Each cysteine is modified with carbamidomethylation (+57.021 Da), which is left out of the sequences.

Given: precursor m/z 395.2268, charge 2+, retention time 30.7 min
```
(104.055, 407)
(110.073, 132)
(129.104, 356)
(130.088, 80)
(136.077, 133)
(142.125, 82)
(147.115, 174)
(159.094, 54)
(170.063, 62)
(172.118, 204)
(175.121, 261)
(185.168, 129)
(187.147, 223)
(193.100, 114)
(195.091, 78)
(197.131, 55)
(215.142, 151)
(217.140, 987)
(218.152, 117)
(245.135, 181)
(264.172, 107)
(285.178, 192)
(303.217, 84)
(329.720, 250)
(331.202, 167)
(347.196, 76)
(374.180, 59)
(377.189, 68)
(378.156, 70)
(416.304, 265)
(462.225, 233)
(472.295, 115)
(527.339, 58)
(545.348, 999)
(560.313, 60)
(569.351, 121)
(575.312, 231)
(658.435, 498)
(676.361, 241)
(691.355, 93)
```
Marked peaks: 147.115 [y1]; 218.152 [y2]; 347.196 [y3]; 462.225 [y4]; 575.312 [y5]; 676.361 [y6]; 215.142 [b2]; 129.104 [y1-18]; 130.088 [y1-17]; 197.131 [b2-18]; 187.147 [a2]
Proposed sequence: ITIN(deam)EAK
How sure: 0.99
Alternatives: none
Modifications: deamidation on N4
Molecular formula: C34H60N8O13
Calculated mass: 788.4280 Da
Precursor mass error: +14.0 ppm
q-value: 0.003
Precursor neutral mass: 788.439 Da
Order not shown by the fragments: none

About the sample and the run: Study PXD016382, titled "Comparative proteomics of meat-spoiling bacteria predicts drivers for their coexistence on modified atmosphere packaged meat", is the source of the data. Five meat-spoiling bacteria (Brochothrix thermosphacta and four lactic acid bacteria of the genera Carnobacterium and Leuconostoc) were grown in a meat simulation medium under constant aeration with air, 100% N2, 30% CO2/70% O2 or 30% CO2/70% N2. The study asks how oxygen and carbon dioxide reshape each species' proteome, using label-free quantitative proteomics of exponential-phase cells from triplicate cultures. Recorded for this sample: material: bacterial cells; medium: meat simulation medium; time: exponential growth phase. Proteins were proteolysed with trypsin. Instrument used: Q Exactive HF-X. Fragmentation used: HCD.